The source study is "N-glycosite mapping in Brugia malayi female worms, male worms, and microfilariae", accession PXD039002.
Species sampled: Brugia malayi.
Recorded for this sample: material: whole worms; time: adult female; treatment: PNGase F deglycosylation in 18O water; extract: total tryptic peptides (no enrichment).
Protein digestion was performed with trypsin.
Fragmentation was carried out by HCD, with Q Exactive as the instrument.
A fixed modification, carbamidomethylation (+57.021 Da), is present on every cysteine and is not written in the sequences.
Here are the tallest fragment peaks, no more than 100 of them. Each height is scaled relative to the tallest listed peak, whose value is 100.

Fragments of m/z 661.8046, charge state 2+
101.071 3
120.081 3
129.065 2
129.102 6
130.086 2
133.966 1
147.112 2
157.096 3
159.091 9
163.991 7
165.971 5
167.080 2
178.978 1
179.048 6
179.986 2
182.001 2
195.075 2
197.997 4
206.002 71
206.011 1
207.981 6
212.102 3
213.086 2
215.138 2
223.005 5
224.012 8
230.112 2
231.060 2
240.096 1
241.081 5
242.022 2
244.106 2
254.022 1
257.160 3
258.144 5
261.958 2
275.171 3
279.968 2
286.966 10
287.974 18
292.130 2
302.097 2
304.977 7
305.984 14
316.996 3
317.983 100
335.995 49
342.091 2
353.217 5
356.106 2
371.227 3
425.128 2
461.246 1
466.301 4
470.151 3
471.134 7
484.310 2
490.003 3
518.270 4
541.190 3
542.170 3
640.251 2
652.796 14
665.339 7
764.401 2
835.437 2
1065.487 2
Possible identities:
1) QEDDAVFGWQK	0.99
Error: +0.6 ppm
Explained intensity: 21%
Source protein: Bm9249 (Bm9249, A0A0H5SI32)
Residues: 67-77
Precursor neutral mass: 1321.595 Da
Ions assigned:
y1: 147.112
y2: 275.171
y3: 461.246
y4: 518.270
y5: 665.339
y6: 764.401
y7: 835.437
y9: 1065.487
y1-H2O: 129.102
y1-NH3: 130.086
y2-H2O: 257.160
y2-NH3: 258.144
b2-H2O: 240.096
b2-NH3: 241.081
b3-NH3: 356.106
b4-H2O: 470.151
b4-NH3: 471.134
b5-H2O: 541.190
b5-NH3: 542.170
b6-H2O: 640.251
a1: 101.071
a2: 230.112
prec-H2O 2+: 652.796
F immonium: 120.081
W immonium: 159.091